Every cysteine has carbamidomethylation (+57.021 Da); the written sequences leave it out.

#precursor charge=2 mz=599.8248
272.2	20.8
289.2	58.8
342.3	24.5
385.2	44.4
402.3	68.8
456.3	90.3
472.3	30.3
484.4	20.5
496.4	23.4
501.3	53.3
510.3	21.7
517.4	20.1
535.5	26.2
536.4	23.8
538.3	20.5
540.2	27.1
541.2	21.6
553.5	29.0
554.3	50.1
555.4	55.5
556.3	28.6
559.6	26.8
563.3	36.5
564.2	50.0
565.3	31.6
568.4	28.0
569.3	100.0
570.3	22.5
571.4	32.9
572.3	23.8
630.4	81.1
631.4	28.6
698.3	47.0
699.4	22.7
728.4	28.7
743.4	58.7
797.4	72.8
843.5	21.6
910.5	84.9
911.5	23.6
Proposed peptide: [Formyl]-VQEALEVLNR
Probability: 90%
Modifications: formylation on the N-terminus
Error: -0.3 ppm
Bonds covered: 7 of 9
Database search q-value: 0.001
Protein: Polyadenylate-binding protein (TCDM_00069, V5DUJ1)
Measured neutral mass: 1197.635 Da
Order not fixed by the main ion series: V1-Q2, N9-R10
Ions assigned:
272.2	20.8 [y2-NH3]
289.2	58.8 [y2]
342.3	24.5 [?]
385.2	44.4 [b3]
402.3	68.8 [y3]
456.3	90.3 [b4]
472.3	30.3 [y8++]
484.4	20.5 [y4-NH3]
496.4	23.4 [?]
501.3	53.3 [y4]
510.3	21.7 [?]
517.4	20.1 [?]
535.5	26.2 [?]
536.4	23.8 [?]
538.3	20.5 [?]
540.2	27.1 [?]
541.2	21.6 [?]
553.5	29.0 [?]
554.3	50.1 [?]
555.4	55.5 [?]
556.3	28.6 [?]
559.6	26.8 [?]
563.3	36.5 [?]
564.2	50.0 [?]
565.3	31.6 [?]
568.4	28.0 [?]
569.3	100.0 [b5]
570.3	22.5 [b5 13C]
571.4	32.9 [?]
572.3	23.8 [?]
630.4	81.1 [y5]
631.4	28.6 [y5 13C]
698.3	47.0 [b6]
699.4	22.7 [b6 13C]
728.4	28.7 [?]
743.4	58.7 [y6]
797.4	72.8 [b7]
843.5	21.6 [?]
910.5	84.9 [b8]
911.5	23.6 [b8 13C]

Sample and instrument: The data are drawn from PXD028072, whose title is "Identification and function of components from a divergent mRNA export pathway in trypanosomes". The sample is from Trypanosoma cruzi Dm28c. The study looks for protein interactors of the mRNA export factors TcSub2 and TceIF4AIII in Trypanosoma cruzi, to find new parts of the trypanosome mRNA maturation and export machinery. Each bait purification is paired with a wild-type control purification. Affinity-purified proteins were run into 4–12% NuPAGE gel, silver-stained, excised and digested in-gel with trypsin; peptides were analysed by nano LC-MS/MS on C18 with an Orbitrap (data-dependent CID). The sample: strain: Dm28c; treatment: pull-down bait TcSub2. The protease here was trypsin. MS used: LTQ Orbitrap XL ETD. Expect fragment mass errors of up to 0.5 m/z.